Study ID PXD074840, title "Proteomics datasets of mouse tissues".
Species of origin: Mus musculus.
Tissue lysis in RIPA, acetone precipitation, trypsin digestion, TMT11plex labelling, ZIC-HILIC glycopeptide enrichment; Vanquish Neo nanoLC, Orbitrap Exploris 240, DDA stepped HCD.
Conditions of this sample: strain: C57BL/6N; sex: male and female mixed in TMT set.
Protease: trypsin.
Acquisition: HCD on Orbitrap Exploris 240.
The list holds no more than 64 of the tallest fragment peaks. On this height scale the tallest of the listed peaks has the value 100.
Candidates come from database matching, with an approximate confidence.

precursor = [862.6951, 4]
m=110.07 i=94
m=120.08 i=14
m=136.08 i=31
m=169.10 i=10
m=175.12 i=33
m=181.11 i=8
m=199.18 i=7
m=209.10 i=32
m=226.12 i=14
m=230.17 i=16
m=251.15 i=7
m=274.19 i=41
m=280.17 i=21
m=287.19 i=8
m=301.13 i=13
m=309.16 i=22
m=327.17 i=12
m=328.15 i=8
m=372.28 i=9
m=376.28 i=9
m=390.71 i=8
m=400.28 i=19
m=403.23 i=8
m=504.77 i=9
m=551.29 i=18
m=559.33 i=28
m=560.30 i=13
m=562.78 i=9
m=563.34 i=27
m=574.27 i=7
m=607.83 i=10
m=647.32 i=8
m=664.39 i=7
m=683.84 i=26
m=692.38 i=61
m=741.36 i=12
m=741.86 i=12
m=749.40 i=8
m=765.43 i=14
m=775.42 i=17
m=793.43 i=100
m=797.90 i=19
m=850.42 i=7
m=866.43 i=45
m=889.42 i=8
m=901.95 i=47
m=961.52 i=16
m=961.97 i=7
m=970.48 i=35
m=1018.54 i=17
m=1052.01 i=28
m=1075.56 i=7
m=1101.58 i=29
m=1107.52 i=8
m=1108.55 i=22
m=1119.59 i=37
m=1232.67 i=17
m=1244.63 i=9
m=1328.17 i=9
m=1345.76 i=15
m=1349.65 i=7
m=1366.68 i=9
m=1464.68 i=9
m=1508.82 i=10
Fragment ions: y1 +R at 175.12; y2 +V at 274.19; y3 +E at 403.23; y4 +R at 559.33; y4^2 at 280.17; y9^2 at 562.78; y11 +IE at 1366.68; y11^2 at 683.84; y12^2 +D at 741.36; y13^2 +L at 797.90; y14^2 +H at 866.43; y15^2 +A at 901.95; y16^2 +H at 970.48; y16^3 at 647.32; y17^2 +Y at 1052.01; y18^2 +L at 1108.55; y23^2 at 1328.17; b1 +[+229.1629]-G at 287.19; b2 +I at 400.28; b3 +Y at 563.34; b4 +E at 692.38; b5 +T at 793.43; b7 +PA at 961.52; b8 +G at 1018.54; b9 +T at 1119.59; b10 +I at 1232.67; b11 +L at 1345.76; b12 +Y at 1508.82; y7-17 at 889.42; y9-17 at 1107.52; y11-17 at 1349.65; y12-17 at 1464.68; y16-17^2 at 961.97; b9-18 at 1101.58; a2 at 372.28; a4 at 664.39; a5 at 765.43; int. PA at 169.10; int. HA-28 at 181.11; int. HA at 209.10; int. PAG at 226.12; int. HL at 251.15; int. YH at 301.13; int. TPAG at 327.17; int. ETP at 328.15; H immonium at 110.07; F immonium at 120.08; Y immonium at 136.08; tag ion at 230.17; y12^2 isotope at 741.86
Shortlist:
* [+229.1629]-GIYETPAGTILYHAHLDIEAFTMDREVR - secure, 99%
Precursor error: +0.5 ppm | Share of listed intensity explained: 88% | Bond coverage: 21 of 27 | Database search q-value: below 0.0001 | Source protein: Argininosuccinate synthase (Ass1, P16460) | Position in protein: 280-307 | Species: Mus musculus | Precursor neutral mass: 3446.751 Da